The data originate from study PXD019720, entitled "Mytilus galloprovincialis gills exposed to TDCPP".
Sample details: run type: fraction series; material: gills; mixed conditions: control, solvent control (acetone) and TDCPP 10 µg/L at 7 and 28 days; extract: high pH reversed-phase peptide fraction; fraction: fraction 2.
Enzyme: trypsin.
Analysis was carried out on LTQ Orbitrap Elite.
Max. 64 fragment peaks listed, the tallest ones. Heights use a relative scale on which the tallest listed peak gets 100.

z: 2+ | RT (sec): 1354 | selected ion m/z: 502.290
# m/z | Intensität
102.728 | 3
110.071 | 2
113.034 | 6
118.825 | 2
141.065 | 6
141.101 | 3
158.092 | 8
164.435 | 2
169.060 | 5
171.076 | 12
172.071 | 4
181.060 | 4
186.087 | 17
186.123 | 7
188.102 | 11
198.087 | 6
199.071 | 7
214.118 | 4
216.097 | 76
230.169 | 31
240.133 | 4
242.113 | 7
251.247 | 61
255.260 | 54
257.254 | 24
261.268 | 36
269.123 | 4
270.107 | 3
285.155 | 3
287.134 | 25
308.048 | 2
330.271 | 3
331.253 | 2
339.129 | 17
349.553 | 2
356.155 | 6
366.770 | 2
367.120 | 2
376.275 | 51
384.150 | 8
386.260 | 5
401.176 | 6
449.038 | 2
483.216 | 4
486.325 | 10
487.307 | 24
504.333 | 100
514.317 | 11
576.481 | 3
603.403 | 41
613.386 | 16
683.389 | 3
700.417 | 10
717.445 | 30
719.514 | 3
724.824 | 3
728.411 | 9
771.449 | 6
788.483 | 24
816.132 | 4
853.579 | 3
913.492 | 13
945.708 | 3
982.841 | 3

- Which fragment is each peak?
  376.275 [y1 +K[+229.1629]], 504.333 [y2 +Q], 603.403 [y3 +V], 717.445 [y4 +N], 788.483 [y5 +A], 216.097 [b2 +TN], 287.134 [b3 +A], 401.176 [b4 +N], 486.325 [y2-H2O], 487.307 [y2-NH3], 700.417 [y4-NH3], 771.449 [y5-NH3], 198.087 [b2-H2O], 199.071 [b2-NH3], 269.123 [b3-H2O], 270.107 [b3-NH3], 384.150 [b4-NH3], 483.216 [b5-NH3], 188.102 [a2], 158.092 [int(NA-CO)], 186.087 [int(NA)], 186.123 [int(NV-CO)], 214.118 [int(NV)], 285.155 [int(ANV)], 230.169 [cleaved tag]

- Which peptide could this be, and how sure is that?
  TNANVQK[+229.1629] - 99%